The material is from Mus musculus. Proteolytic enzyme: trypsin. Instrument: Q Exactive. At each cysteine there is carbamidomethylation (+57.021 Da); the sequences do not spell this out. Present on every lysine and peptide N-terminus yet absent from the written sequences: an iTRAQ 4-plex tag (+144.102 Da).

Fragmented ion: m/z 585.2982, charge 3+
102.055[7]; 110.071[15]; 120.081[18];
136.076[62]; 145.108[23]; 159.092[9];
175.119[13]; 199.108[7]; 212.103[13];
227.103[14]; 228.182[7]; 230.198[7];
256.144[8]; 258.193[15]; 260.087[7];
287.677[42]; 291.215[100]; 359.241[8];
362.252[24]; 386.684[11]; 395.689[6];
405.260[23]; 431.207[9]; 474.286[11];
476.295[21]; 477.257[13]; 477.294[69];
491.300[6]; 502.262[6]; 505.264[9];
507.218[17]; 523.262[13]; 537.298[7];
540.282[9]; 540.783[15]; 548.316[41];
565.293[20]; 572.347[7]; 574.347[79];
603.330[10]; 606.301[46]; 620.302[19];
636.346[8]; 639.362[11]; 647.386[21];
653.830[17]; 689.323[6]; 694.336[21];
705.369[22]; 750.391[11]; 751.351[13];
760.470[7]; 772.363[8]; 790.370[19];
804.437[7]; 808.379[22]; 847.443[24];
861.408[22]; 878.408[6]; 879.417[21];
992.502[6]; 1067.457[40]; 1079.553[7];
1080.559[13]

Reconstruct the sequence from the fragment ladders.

A neutral mass of 1752.873 Da follows from the precursor at m/z 585.2982 with charge 3+.

The y-ion series, read from the C-terminus, with a start of 19.018 (water plus a proton):
y1 291.215: +272.197 = K(+144.10)
y2 477.294: +186.079 = W
y3 574.347: +97.053 = P
Gap from the last y ion to MH+: 1179.53 = a stretch that the mass alone does not identify

The b ladder begins at 1.007 (a proton) and is read from the N-terminus:
b1 258.193: +257.186 = L/I with the terminal +144.10
b2 405.260: +147.067 = F
b3 565.293: +160.033 = C(+57.02)
b4 694.336: +129.043 = E
b5 751.351: +57.015 = G
b6 808.379: +57.028 = G
b 1067.457: +259.078 = a stretch that the mass alone does not identify

From b 1067.457, y 574.347 and the neutral mass: 113.08 = L/I

These steps get as far as LFCEGG[259.078 Da]LPWK, leaving the gaps open. Leu and Ile weigh the same, so both are written L.

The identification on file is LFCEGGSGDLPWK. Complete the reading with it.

Gap 259.078 -> SGD (259.080)
Its calculated mass is 1752.875 Da, and the precursor gives 1752.873.

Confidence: 0.99
Ions assigned:
102.055  E immonium
120.081  F immonium
145.108  tag ion
159.092  W immonium
230.198  a1
258.193  b1
260.087  int(SGD)
287.677  y3^2
291.215  y1
405.260  b2
477.294  y2
537.298  a3
565.293  b3
574.347  y3
694.336  b4
751.351  b5
790.370  b6-H2O
808.379  b6
1067.457  b9